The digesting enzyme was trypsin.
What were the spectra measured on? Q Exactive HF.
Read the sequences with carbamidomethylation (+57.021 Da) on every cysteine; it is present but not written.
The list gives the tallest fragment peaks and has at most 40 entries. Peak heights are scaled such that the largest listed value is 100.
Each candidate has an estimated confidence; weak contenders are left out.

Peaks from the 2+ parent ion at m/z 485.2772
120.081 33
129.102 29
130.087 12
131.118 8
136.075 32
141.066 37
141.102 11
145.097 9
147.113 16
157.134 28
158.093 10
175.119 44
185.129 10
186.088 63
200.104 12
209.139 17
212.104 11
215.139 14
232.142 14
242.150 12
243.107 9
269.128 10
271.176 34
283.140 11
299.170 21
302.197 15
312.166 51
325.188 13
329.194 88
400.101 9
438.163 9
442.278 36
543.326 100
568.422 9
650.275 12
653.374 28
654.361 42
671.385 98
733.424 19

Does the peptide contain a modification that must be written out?
None.

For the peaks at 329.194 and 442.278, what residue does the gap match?
The residue matching the gap of 113.084 is leucine or isoleucine (L/I), residue mass 113.084.

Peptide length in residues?
Its length is 10 residues.

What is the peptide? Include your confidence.
1) GGAIQTLPGR - 99%

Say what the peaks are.
ion	m/z
internal AI-28	157.134
a3	158.093
y1	175.119
internal AI	185.129
b3	186.088
internal TL	215.139
y2	232.142
internal IQ	242.150
a4	271.176
b4	299.170
y3-17	312.166
y3	329.194
y4	442.278
y5	543.326
y6-18	653.374
y6-17	654.361
y6	671.385

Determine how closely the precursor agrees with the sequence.
The theoretical value, m/z 485.2774, yields a relative error of -0.5 ppm.

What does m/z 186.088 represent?
mz=186.088; ion=b3; description=the first 3 residues (GGA), charge 1+